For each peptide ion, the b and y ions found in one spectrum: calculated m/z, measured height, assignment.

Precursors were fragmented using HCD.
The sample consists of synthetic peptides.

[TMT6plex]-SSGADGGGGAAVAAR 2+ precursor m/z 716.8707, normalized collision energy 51
175.119 100 y1+
246.156 14 y2+
317.193 39 y3+
404.234 20 b2+
416.262 6 y4+
461.256 26 b3+
487.299 5 y5+
532.293 27 b4+
558.336 3 y6+
615.357 3 y7+
647.320 48 b5+
672.379 1 y8+
704.341 12 b6+
729.400 3 y9+
761.363 12 b7+
786.422 33 y10+
818.384 16 b8+
875.406 55 b9+
901.449 2 y11+
946.443 22 b10+
972.486 1 y12+
1017.480 6 b11+
1029.507 1 y13+
1116.539 2 y14+

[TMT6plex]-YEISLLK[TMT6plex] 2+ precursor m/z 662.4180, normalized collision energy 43
376.276 65 y1+
393.234 41 b1+
489.360 37 y2+
522.276 100 b2+
602.444 17 y3+
635.360 31 b3+
689.476 32 y4+
722.392 47 b4+
802.560 13 y5+
835.476 20 b5+
931.603 9 y6+
948.560 10 b6+

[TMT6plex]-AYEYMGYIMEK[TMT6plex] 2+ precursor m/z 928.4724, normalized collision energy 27
301.207 97 b1+
376.276 100 y1+
464.271 49 b2+
505.318 53 y2+
593.313 100 b3+
636.359 77 y3+
749.443 52 y4+
756.377 69 b4+
887.417 73 b5+
912.506 28 y5+
944.439 33 b6+
969.528 82 y6+
1100.568 46 y7+
1107.502 35 b7+
1220.586 31 b8+
1263.631 45 y8+
1351.626 10 b9+
1392.674 21 y9+
1480.669 19 b10+
1555.737 16 y10+

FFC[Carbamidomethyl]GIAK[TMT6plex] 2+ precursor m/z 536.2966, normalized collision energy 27
295.144 18 b2+
376.276 30 y1+
389.228 51 y5++
447.313 100 y2+
455.175 16 b3+
462.762 5 y6++
512.196 10 b4+
560.397 14 y3+
617.418 58 y4+
625.280 5 b5+
777.449 36 y5+